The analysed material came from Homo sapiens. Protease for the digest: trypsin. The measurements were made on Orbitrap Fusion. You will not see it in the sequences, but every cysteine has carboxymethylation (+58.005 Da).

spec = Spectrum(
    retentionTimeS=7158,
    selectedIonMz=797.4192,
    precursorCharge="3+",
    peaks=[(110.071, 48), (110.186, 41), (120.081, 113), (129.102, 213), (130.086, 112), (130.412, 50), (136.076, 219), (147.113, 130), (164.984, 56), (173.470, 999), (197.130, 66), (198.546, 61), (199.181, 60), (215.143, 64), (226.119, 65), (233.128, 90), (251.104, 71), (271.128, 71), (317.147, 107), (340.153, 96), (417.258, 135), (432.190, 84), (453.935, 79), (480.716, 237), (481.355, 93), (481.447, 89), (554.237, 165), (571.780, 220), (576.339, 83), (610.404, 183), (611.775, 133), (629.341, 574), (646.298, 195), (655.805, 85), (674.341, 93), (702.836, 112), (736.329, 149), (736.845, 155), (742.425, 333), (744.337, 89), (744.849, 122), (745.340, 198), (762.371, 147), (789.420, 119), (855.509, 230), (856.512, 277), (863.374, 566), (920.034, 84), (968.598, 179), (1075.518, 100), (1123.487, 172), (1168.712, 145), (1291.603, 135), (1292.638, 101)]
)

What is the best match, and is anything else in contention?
{"[-17.0265]-QNGRDPPDPYVSLLLLPDKNR": "secure, 99%"}

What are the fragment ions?
136.076 is imm(Y), 317.147 is b6-H2O 2+, 417.258 is y3, 432.190 is b8 2+, 480.716 is b9 2+, 554.237 is b5, 576.339 is y10-NH3 2+, 611.775 is b11 2+, 629.341 is y5, 646.298 is b12-H2O 2+, 702.836 is b13-H2O 2+, 742.425 is y6, 855.509 is y7, 863.374 is b8, 968.598 is y8, 1123.487 is b10, 1168.712 is y10

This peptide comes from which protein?
Extended synaptotagmin-1 (ESYT1, Q9BSJ8), residues 1000 to 1020.

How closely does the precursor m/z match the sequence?
Against the calculated m/z of 797.4203, the error is -1.4 ppm.

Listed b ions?
b5, b8, b9, b10 and b11.

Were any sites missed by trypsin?
Missed after R4 and K19; count 2.